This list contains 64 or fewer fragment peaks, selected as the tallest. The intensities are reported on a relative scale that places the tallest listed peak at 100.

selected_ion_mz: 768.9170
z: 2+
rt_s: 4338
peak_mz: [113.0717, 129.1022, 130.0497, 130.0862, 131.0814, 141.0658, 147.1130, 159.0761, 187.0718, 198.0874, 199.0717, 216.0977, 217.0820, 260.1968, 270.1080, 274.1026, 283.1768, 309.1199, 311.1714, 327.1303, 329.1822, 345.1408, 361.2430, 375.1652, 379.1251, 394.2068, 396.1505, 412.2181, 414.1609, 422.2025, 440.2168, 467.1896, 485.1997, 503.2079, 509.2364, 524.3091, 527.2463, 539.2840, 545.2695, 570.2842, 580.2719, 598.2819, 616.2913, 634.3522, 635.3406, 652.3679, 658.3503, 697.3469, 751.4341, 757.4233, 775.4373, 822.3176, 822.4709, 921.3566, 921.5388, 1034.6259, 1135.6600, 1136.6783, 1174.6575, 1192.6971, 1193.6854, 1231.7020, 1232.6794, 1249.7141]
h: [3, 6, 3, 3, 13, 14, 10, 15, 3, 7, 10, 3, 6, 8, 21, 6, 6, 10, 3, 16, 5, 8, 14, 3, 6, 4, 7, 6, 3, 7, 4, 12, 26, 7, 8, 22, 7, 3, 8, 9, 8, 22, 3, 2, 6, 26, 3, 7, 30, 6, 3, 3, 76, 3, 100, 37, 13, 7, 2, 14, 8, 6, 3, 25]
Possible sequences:
1. ASEGGTIVAVQYTIK [99%]
Mods: none
Precursor mass error: -0.0 ppm
Neutral mass: 1535.819 Da
Fragment matches:
147.1130,y(1)
260.1968,y(2)
361.2430,y(3)
524.3091,y(4)
652.3679,y(5)
751.4341,y(6)
822.4709,y(7)
921.5388,y(8)
1034.6259,y(9)
1135.6600,y(10)
1192.6971,y(11)
1249.7141,y(12)
159.0761,b(2)
345.1408,b(4)
503.2079,b(6)
616.2913,b(7)
129.1022,y(1)-18
130.0862,y(1)-17
634.3522,y(5)-18
635.3406,y(5)-17
1231.7020,y(12)-18
1232.6794,y(12)-17
141.0658,b(2)-18
270.1080,b(3)-18
327.1303,b(4)-18
485.1997,b(6)-18
598.2819,b(7)-18
697.3469,b(8)-18
131.0814,a(2)
187.0718,int EG
198.0874,int GGT-18
199.0717,int SE-18
216.0977,int GGT
217.0820,int SE
274.1026,int SEG
329.1822,int GGTI

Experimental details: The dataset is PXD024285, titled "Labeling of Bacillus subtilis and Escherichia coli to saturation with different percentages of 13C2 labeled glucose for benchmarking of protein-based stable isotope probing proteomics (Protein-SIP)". Species listed for the study: Escherichia coli and Bacillus subtilis subsp. subtilis 6051-HGW. Conditions of this sample: strain: ATCC 6051; material: cells; medium: Bacillus minimal medium with glucose; treatment: glucose-2-13C labeling; dose: 0% 13C2 glucose (natural abundance). Digest: trypsin. Which instrument and fragmentation? Q Exactive Plus and HCD.